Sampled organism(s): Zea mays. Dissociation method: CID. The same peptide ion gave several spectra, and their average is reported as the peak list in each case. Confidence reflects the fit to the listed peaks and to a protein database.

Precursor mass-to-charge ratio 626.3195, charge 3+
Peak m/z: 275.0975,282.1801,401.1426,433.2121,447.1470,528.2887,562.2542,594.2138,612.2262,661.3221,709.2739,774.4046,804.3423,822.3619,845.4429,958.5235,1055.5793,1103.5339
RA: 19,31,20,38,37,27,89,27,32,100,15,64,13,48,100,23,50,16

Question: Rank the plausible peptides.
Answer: EYGDFPLPIALVENSGR
Match confidence: 0.99

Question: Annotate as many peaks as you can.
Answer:
b2-H2O: 275.0975
internal PIA: 282.1801
y4: 433.2121
b4-H2O: 447.1470
y10^2: 528.2887
y5: 562.2542
b5-H2O: 594.2138
b5: 612.2262
y6: 661.3221
b6: 709.2739
y7: 774.4046
b7: 822.3619
y8: 845.4429
y9: 958.5235
y10: 1055.5793
b10: 1103.5339